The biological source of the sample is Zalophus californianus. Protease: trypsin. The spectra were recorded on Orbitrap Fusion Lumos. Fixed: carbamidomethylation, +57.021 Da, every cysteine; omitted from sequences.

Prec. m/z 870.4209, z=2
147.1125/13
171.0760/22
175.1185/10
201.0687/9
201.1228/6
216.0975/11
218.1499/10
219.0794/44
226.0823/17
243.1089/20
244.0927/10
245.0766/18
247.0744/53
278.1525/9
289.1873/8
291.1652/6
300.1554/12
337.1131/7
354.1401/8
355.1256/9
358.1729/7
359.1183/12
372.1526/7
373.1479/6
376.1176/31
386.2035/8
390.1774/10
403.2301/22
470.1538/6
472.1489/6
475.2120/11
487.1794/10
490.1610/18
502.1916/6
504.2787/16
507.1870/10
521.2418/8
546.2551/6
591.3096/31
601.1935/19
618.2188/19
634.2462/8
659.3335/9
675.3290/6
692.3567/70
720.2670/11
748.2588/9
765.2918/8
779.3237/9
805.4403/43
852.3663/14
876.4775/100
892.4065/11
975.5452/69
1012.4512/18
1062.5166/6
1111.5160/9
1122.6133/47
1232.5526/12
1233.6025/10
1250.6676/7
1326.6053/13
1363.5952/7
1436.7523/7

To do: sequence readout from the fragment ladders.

The precursor at m/z 870.4209 with charge 2+ has a neutral mass of 1738.827 Da.

y ladder, starting at 19.018 for water plus a proton, read from the C-terminus:
y1 147.1125: +128.0947 = K
y2 218.1499: +71.0374 = A
y3 289.1873: +71.0374 = A
y4 403.2301: +114.0428 = N
y5 504.2787: +101.0486 = T
y6 591.3096: +87.0309 = S
y7 692.3567: +101.0471 = T
y8 805.4403: +113.0836 = L/I
y9 876.4775: +71.0372 = A
y10 975.5452: +99.0677 = V
y11 1122.6133: +147.0681 = F
y12 1250.6676: +128.0543 = Q
Taking the last y ion from MH+ leaves 489.17 = an unassigned stretch

b series read N-terminus first; origin at a proton (1.007):
b2 247.0744: +246.0671 = a gap, perhaps D + M
b3 376.1176: +129.0432 = E
b4 490.1610: +114.0434 = N
b5 618.2188: +128.0578 = Q
b6 765.2918: +147.0730 = F

From these steps alone: [gap 246.0671]ENQFVALTSTNAAK. L is written for L/I.

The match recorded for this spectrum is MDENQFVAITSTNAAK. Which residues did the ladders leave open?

246.0671 Da is MD, whose residues add up to 246.067.
Total: 1738.820 Da calculated, 1738.827 Da from the precursor.

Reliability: 99%
Fragment matches: 147.11 = y1 | 201.12 = y2-NH3 | 216.10 = internal TN | 218.15 = y2 | 219.08 = a2 | 226.08 = internal EN-H2O | 243.11 = internal NQ | 244.09 = internal EN | 245.08 = internal DE | 247.07 = b2 | 289.19 = y3 | 354.14 = internal ENQ-H2O | 358.17 = internal TNAA | 359.12 = internal DEN | 372.15 = internal ENQ | 376.12 = b3 | 386.20 = y4-NH3 | 390.18 = internal NQF | 403.23 = y4 | 472.15 = b4-H2O | 487.18 = internal DENQ | 490.16 = b4 | 504.28 = y5 | 591.31 = y6 | 601.19 = b5-NH3 | 618.22 = b5 | 675.33 = y7-NH3 | 692.36 = y7 | 748.26 = b6-NH3 | 765.29 = b6 | 805.44 = y8 | 876.48 = y9 | 975.55 = y10 | 1122.61 = y11 | 1250.67 = y12